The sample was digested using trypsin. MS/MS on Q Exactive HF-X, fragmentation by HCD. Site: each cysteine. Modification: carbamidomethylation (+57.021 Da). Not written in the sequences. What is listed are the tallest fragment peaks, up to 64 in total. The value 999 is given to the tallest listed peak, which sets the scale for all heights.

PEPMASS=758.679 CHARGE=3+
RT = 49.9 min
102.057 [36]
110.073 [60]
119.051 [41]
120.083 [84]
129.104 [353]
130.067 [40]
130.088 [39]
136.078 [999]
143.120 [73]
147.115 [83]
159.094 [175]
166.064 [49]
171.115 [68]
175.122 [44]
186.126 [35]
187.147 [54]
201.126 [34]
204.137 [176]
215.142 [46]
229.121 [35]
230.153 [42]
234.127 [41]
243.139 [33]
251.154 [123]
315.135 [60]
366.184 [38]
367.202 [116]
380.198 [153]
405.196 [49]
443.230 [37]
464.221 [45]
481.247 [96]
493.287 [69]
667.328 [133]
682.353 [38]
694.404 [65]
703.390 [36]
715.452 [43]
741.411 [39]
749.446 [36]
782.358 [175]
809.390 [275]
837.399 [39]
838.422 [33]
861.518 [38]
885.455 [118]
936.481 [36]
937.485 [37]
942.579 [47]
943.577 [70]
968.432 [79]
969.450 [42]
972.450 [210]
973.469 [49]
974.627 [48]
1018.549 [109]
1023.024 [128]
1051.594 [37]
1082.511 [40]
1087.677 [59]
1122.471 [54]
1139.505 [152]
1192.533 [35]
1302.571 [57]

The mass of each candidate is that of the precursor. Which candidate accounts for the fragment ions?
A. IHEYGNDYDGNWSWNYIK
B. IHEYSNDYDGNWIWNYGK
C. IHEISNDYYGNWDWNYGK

Answer C: IHEISNDYYGNWDWNYGK. Matched fragment ions of the b and y series: 3 for A, 7 for B and 15 for C.

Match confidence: secure
Interpreted peaks: 102.057 [imm(E)]; 110.073 [imm(H)]; 129.104 [y1-H2O]; 130.088 [y1-NH3]; 136.078 [imm(Y)]; 147.115 [y1]; 159.094 [imm(W)]; 186.126 [y2-H2O]; 201.126 [internal-IS]; 204.137 [y2]; 215.142 [internal-EI-CO]; 243.139 [internal-EI]; 251.154 [b2]; 367.202 [y3]; 380.198 [b3]; 405.196 [b7^2]; 464.221 [y4-NH3]; 481.247 [y4]; 493.287 [b4]; 667.328 [y5]; 782.358 [y6]; 809.390 [b7]; 968.432 [y7]; 972.450 [b8]; 1122.471 [y9-NH3]; 1139.505 [y9]; 1192.533 [b10]; 1302.571 [y10]